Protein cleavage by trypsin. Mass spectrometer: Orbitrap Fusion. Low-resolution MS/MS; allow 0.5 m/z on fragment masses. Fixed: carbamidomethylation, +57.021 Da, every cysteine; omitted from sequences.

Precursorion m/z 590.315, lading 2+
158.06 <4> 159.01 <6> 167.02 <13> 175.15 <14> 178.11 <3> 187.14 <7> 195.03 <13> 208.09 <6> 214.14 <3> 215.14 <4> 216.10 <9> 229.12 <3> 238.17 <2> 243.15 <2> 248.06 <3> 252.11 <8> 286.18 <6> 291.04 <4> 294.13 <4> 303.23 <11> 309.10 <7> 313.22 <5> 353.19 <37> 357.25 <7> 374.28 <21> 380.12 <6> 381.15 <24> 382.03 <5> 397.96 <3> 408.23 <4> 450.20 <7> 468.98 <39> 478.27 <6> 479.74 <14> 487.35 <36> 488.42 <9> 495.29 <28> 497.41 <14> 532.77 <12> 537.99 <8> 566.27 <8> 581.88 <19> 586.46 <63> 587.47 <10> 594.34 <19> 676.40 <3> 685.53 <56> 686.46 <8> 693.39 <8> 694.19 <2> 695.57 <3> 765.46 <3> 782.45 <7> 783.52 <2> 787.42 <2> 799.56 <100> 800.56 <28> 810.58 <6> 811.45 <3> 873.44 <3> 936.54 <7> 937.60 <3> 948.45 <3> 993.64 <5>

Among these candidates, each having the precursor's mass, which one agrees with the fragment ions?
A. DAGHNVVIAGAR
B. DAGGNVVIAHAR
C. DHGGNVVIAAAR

Result: A, DAGHNVVIAGAR.

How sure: 99%
Annotated peaks: y1 175.15 | y3 303.23 | y4 374.28 | y5 487.35 | y6 586.46 | y7 685.53 | y8 799.56 | y9 936.54 | y9++ 468.98 | y10 993.64 | y10++ 497.41 | y11++ 532.77 | b2 187.14 | b4 381.15 | b5 495.29 | b6 594.34 | b7 693.39 | y1-NH3 158.06 | y2-NH3 229.12 | y3-NH3 286.18 | y4-NH3 357.25 | y8-NH3 782.45 | b5-NH3 478.27 | b7-NH3 676.40 | a3 216.10 | a4 353.19 | b4 M+1 382.03 | y5 M+1 488.42 | y6 M+1 587.47 | y7 M+1 686.46 | y8-NH3 M+1 783.52 | y8 M+1 800.56 | y9 M+1 937.60